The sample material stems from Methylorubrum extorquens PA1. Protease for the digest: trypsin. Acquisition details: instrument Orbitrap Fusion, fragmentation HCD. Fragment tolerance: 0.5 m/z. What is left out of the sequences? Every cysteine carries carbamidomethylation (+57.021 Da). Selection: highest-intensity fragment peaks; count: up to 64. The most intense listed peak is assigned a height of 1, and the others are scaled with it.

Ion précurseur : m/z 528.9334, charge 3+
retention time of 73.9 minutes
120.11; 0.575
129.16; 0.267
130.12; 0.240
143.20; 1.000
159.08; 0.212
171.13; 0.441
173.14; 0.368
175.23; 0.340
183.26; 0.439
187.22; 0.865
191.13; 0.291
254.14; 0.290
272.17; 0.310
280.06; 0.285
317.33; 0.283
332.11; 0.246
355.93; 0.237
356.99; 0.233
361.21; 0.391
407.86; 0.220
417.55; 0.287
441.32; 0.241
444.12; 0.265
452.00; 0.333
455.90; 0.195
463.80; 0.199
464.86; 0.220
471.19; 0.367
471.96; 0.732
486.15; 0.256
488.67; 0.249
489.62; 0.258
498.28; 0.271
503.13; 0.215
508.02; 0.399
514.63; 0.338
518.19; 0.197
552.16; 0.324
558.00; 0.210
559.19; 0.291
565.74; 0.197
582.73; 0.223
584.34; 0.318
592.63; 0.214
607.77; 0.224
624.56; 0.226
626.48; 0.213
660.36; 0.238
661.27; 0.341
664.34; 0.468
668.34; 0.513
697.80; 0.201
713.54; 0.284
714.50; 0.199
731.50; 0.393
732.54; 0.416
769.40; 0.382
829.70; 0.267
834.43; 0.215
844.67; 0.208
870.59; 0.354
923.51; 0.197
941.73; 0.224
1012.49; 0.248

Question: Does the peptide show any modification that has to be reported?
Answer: No, there is none to report.

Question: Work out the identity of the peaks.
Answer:
120.11 → immonium F
143.20 → a2+
159.08 → immonium W
171.13 → b2+
175.23 → y1+
254.14 → b3-H2O+
272.17 → b3+
361.21 → y2+
471.19 → y7++
668.34 → y4+
769.40 → y5+
870.59 → y6+
1012.49 → y8+

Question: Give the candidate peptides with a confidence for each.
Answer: GITITSAATTCFWR
Match confidence: confident, 99%

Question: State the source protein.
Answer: Elongation factor G (fusA, A9W4P8), residues 60 to 73.

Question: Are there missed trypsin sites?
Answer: Zero.

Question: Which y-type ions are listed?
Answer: y1, y2, y4, y5, y6, y7 and y8.